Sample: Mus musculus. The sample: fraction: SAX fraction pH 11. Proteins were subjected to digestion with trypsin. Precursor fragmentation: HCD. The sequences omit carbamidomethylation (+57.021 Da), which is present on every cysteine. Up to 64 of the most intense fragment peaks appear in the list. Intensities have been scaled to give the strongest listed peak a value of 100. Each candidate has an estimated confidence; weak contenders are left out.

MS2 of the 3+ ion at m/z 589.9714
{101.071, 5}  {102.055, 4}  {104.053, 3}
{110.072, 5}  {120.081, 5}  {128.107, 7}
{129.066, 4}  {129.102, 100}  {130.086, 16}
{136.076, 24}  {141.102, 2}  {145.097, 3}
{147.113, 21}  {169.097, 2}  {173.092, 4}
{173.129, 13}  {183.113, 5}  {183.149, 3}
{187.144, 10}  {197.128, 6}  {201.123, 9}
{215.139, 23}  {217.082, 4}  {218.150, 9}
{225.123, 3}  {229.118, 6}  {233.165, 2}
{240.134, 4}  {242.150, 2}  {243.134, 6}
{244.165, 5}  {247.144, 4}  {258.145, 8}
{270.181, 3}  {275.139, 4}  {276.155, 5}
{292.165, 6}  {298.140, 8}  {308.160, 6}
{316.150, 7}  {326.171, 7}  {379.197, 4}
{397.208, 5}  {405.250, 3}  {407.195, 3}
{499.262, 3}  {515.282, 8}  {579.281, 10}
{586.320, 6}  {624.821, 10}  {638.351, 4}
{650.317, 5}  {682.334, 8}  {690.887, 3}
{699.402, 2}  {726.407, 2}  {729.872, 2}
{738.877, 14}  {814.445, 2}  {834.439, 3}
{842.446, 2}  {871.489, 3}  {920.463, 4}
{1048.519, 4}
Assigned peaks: 147.113 -> y1, 276.155 -> y2, 407.195 -> y3, 920.463 -> y7, 1048.519 -> y8, 624.821 -> y10^2+, 682.334 -> y11^2+, 738.877 -> y12^2+, 292.165 -> b2, 405.250 -> b3, 129.102 -> y1-H2O, 130.086 -> y1-NH3, 258.145 -> y2-H2O, 729.872 -> y12-H2O^2+, 275.139 -> b2-NH3, 298.140 -> internal LDS-H2O, 316.150 -> internal LDS, 101.071 -> imm(Q), 102.055 -> imm(E), 104.053 -> imm(M), 136.076 -> imm(Y)
Proposed sequence: YKLDSLQTRQQMEK - 99%
Modifications: none
Formula: C75H126N22O25S
Precursor error: -3.5 ppm
Bonds covered: 8 of 13
Taxon: Mus musculus